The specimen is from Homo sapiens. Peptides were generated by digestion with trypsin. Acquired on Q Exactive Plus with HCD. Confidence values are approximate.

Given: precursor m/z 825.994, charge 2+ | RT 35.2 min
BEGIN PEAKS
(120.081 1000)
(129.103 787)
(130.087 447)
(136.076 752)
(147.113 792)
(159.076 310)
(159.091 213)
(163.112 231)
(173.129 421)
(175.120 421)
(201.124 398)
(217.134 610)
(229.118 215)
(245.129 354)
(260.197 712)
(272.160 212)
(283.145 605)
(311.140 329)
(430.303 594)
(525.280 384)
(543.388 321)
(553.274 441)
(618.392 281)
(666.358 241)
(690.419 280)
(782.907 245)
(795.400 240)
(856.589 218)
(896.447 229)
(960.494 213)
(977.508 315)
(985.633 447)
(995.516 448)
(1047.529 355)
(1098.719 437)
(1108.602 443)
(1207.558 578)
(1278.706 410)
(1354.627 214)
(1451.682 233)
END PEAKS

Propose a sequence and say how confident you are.
SALSGHLETVILGLLK
Conf.: near certain, 99%

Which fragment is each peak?
y1 147.113 | y2 260.197 | y4 430.303 | y5 543.388 | y8 856.589 | y9 985.633 | y10 1098.719 | y11++ 618.392 | y13++ 690.419 | b2 159.076 | b3 272.160 | b6 553.274 | b7 666.358 | b8 795.400 | b9 896.447 | b10 995.516 | b11 1108.602 | b13 1278.706 | y1-H2O 129.103 | y1-NH3 130.087 | b10-H2O 977.508 | a6 525.280
Likely co-fragmented peptide: TVPFC[Carbamidomethyl]STFAAFFTR [z=2] - y1 175.120 | b2 201.124 | y8 960.494 | y9 1047.529 | y10 1207.558 | y11 1354.627 | y12 1451.682